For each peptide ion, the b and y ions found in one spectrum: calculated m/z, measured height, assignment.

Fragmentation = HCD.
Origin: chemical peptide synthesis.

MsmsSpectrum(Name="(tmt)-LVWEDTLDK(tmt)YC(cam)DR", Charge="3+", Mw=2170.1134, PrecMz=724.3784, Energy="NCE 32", mz=np.array([175.119,290.146,343.254,442.323,450.177,485.753,543.266,599.808,613.240,628.402,650.332,707.845,757.445,772.367,779.948,861.479,865.406,872.472,914.940,941.495,970.498,973.519,999.008,1085.525,1086.603,1198.609,1201.630,1299.656,1414.683]), ab=np.array([4800,300,2900,2700,300,9399,600,300,500,1000,10000,1500,1400,700,1400,900,2800,5000,3501,400,600,700,5298,400,300,100,2300,200,200]), assignment=["y1","y2","b1","b2","y3","y5++","y6++","y7++","y4","b3","y8++","y9++","b4","y10++","b9++","b10++","y11++","b5","y12++","b11++","y5","b6","b12++","y6","b7","y7","b8","y8","y9"])

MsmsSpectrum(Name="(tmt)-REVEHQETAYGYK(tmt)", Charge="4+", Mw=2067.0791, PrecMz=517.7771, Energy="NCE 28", mz=np.array([270.173,298.684,336.852,372.216,376.276,379.867,413.549,437.228,440.746,491.583,504.775,510.590,539.339,569.296,596.361,619.820,655.339,736.870,743.425,759.424,765.381,830.461]), ab=np.array([1500,400,500,300,8901,1200,2800,1300,1300,200,1100,600,4500,1899,10000,2300,7598,700,300,2000,1600,400]), assignment=["y2++","y3++","b6+++","b4++","y1","b7+++","b8+++","b9+++","b5++","b10+++","b6++","b11+++","y2","b7++","y3","b8++","b9++","b10++","b4","y4","b11++","y5"])

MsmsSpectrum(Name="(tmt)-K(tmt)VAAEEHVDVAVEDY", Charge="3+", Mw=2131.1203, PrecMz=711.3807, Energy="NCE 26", mz=np.array([182.081,297.108,426.151,479.310,525.219,543.832,596.256,612.361,661.895,719.409,768.943,804.461,853.996,918.517,976.030]), ab=np.array([4399,4399,1600,1200,800,2000,400,6401,4399,10000,6802,9199,3999,2000,1600]), assignment=["y1","y2","y3","b5++","y4","b6++","y5","b7++","b8++","b9++","b10++","b11++","b12++","b13++","b14++"])

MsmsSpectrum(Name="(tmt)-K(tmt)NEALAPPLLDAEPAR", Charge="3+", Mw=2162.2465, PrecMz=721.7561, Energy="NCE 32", mz=np.array([175.119,294.218,343.209,351.239,415.760,451.279,472.251,491.272,507.821,539.798,543.340,587.428,591.866,658.315,696.934,753.476,771.400,810.990,830.514,846.508,884.484,901.551,911.030,981.536,1014.635,1078.589,1085.672,1149.626,1262.710,1333.747]), ab=np.array([600,200,1899,300,2200,4099,200,1000,7100,7998,10000,200,1200,800,600,200,800,900,200,100,400,500,300,2000,1100,3301,2600,700,300,200]), assignment=["y1","b1++","y3","b2++","b3++","b4++","y4","y9++","b5++","y10++","b6++","b1","b7++","y6","b9++","b10++","y7","b11++","b3","b12++","y8","b4","b13++","y9","b5","y10","b6","y11","y12","y13"])

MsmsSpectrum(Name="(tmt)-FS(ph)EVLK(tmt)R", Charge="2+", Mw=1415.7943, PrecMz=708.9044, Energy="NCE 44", mz=np.array([175.119,372.768,377.239,437.290,532.377,645.461,744.529,873.572]), ab=np.array([10000,700,4500,600,1400,1000,2300,700]), assignment=["y1","y4++","b1","y5++","y2","y3","y4","y5"])

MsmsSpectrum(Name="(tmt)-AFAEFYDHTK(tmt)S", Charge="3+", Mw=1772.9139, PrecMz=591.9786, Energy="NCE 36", mz=np.array([301.207,351.211,408.724,448.276,463.308,490.256,519.313,563.790,564.355,605.790,648.355,656.314,701.414,795.424,816.441,958.487,979.505,1073.514]), ab=np.array([1500,3701,900,1100,5400,600,2500,1100,8799,1700,10000,900,3201,6699,2300,900,700,5200]), assignment=["b1","y4++","y5++","b2","y2","y6++","b3","y7++","y3","b8++","b4","b9++","y4","b5","y5","b6","y6","b7"])

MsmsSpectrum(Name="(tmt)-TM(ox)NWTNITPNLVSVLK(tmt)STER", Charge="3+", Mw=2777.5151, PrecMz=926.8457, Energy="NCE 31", mz=np.array([175.119,492.241,574.845,592.296,624.380,778.376,786.470,836.993,849.499,879.423,893.535,950.557,962.583,993.466,1001.081,1094.120,1106.550,1148.684,1151.142,1207.598,1247.752,1302.709,1571.932]), ab=np.array([2500,833,1666,833,833,1666,10000,3333,833,1666,1666,833,1666,3333,1666,833,2500,4167,833,5835,2500,1666,5000]), assignment=["y1","y4","y8++","b3","y9++","b4","y12++","y13++","y5","b5","y14++","y15++","y6","b6","y16++","y17++","b7","y8","y18++","b8","y9","b19++","y12"])

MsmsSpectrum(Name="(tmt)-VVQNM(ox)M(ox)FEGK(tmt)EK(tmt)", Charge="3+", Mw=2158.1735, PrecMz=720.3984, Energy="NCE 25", mz=np.array([329.239,376.276,428.307,431.792,460.302,505.318,524.824,556.366,598.358,670.409,671.876,745.393,802.415,817.444,827.938,866.444,892.460,915.978,919.598,1240.590]), ab=np.array([6562,4219,3594,625,10000,1562,1094,1875,1562,3906,1250,1094,2500,625,1250,3281,3594,8594,2031,2500]), assignment=["b1","y1","b2","y3++","y4++","y2","y5++","b3","y6++","b4","y7++","y8++","y9++","b5","b10++","y10++","b11++","y11++","y4","b8"])

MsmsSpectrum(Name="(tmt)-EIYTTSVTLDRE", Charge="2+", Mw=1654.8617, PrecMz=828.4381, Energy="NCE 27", mz=np.array([304.162,359.213,419.188,472.297,532.273,633.320,635.360,732.389,736.408,754.912,819.421,837.456,920.468,924.488,1021.516,1023.556,1124.604,1184.579,1237.688,1297.663,1352.715]), ab=np.array([10000,7100,500,5801,400,1100,3101,600,2100,4399,8799,1500,1400,1400,2500,1801,1801,4299,400,3799,4600]), assignment=["y2","b1","y3","b2","y4","y5","b3","y6","b4","b11++","y7","b5","y8","b6","y9","b7","b8","y10","b9","y11","b10"])

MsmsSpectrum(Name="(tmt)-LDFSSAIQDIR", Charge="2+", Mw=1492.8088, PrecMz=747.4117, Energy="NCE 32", mz=np.array([175.119,288.203,343.254,403.230,458.281,605.350,692.382,715.410,779.414,802.442,850.451,889.474,963.535,1036.542,1091.593,1151.569,1206.620,1319.704]), ab=np.array([1200,10000,800,200,2200,400,400,100,500,200,1400,400,1100,1600,400,1000,5698,300]), assignment=["y1","y2","b1","y3","b2","b3","b4","y6","b5","y7","b6","y8","b7","y9","b8","y10","b9","b10"])

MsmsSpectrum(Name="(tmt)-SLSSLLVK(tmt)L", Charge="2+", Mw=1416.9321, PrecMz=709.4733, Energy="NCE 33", mz=np.array([317.202,430.286,489.360,517.318,588.428,604.350,643.926,701.512,717.434,814.596,830.518,901.628,929.587,988.660,1101.745]), ab=np.array([2100,2700,3601,1899,2700,1500,10000,2900,2500,1200,3401,1700,2500,2400,1400]), assignment=["b1","b2","y2","b3","y3","b4","b8++","y4","b5","y5","b6","y6","b7","y7","y8"])